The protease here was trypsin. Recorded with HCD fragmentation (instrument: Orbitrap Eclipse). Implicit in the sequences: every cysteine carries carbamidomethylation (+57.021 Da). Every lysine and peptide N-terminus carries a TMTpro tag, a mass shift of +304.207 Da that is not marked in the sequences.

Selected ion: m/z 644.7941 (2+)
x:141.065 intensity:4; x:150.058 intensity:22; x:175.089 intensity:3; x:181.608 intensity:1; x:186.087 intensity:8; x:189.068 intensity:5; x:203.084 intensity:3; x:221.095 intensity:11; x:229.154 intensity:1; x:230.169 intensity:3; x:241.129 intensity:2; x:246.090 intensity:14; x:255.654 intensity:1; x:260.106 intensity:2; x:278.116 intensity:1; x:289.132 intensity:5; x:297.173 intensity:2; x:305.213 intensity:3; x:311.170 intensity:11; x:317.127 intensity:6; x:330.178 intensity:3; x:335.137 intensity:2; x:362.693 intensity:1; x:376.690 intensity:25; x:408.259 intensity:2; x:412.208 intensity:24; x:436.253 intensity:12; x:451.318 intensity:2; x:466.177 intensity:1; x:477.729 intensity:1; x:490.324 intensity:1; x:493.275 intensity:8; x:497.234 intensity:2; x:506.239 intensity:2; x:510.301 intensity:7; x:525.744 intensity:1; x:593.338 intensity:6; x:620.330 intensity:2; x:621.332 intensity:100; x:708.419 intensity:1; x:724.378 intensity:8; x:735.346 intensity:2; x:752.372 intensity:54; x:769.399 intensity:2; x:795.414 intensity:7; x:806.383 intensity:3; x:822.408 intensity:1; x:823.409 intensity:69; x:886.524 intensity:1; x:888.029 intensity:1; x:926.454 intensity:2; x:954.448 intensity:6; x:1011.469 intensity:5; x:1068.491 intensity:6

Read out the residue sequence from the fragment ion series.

With m/z 644.7941 and charge 2+, the precursor has a neutral mass of 1287.574 Da.

The y series is read from the C-terminus and starts from water plus a proton (19.018):
y1 150.058: +131.040 = M
y2 221.095: +71.037 = A
y3 278.116: +57.021 = G
y4 335.137: +57.021 = G
y5 466.177: +131.040 = M
Intact peptide (MH+) less the final y ion: 822.40 = an unresolved gap

In the b series, reading runs from the N-terminus and begins at a proton (1.007):
b1 436.253: +435.246 = M with the terminal +304.21
b2 493.275: +57.022 = G
b3 621.332: +128.057 = Q
b4 752.372: +131.040 = M
b5 823.409: +71.037 = A
b6 954.448: +131.039 = M
b7 1011.469: +57.021 = G
b8 1068.491: +57.022 = G
Remainder from the last b ion to MH+ minus water: 202.08 = a mass that would fit A + M, or T + T

Assigned peptide MGQMAMGGAM, theoretical mass 1287.577 Da.

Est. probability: 0.99
Interpreted peaks:
y1	150.06
internal GQ	186.09
internal MG	189.07
y2-H2O	203.08
y2	221.10
internal MGG	246.09
y3-H2O	260.11
y3	278.12
intact tag	305.21
y4-H2O	317.13
y4	335.14
a1	408.26
b1	436.25
y5	466.18
b2	493.28
a3	593.34
b3	621.33
a4	724.38
b4-NH3	735.35
b4	752.37
a5	795.41
b5-NH3	806.38
b5	823.41
a6	926.45
b6	954.45
b7	1011.47
b8	1068.49